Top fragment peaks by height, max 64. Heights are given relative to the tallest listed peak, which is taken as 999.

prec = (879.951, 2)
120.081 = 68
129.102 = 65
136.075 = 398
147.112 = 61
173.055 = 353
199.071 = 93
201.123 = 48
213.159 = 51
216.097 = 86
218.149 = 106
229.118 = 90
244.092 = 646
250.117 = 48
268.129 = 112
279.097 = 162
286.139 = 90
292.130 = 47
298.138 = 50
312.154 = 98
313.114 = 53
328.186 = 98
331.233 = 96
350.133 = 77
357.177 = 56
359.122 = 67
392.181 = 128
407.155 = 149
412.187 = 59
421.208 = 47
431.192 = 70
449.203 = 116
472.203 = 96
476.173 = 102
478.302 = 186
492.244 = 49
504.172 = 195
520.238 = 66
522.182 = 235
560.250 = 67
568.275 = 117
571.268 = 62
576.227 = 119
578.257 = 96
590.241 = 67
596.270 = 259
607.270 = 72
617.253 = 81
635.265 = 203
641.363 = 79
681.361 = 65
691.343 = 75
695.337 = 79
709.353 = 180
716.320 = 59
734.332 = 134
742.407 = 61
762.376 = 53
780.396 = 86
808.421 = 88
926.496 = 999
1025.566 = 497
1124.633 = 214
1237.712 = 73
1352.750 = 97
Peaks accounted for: [(120.081, "immonium F"), (129.102, "y1-H2O"), (136.075, "immonium Y"), (147.112, "y1"), (173.055, "b2"), (201.123, "y2-NH3"), (213.159, "internal LV"), (216.097, "a3"), (218.149, "y2"), (229.118, "internal DL"), (244.092, "b3"), (268.129, "internal PST-H2O"), (279.097, "internal YD"), (286.139, "internal PST"), (292.130, "internal GAY"), (328.186, "internal DLV"), (331.233, "y3"), (350.133, "internal AYD"), (392.181, "internal YDL"), (407.155, "b4"), (412.187, "internal TYF"), (449.203, "internal PSTY"), (478.302, "y4"), (504.172, "b5-H2O"), (522.182, "b5"), (596.270, "internal PSTYF"), (607.270, "a6"), (617.253, "b6-H2O"), (635.265, "b6"), (641.363, "y5"), (709.353, "internal PSTYFI"), (716.320, "b7-H2O"), (734.332, "b7"), (742.407, "y6"), (926.496, "y8"), (1025.566, "y9"), (1124.633, "y10"), (1237.712, "y11"), (1352.750, "y12")]
Interpretation: DGAYDLVVPSTYFIAK
Confidence: 99%
Modified residues: none
Chemical formula: C83H123N17O25
Theoretical neutral mass: 1757.8876 Da
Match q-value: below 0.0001
Observed mass: 1757.887 Da

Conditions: Proteins were digested with trypsin. Spectra were acquired by HCD fragmentation; the instrument was Q Exactive.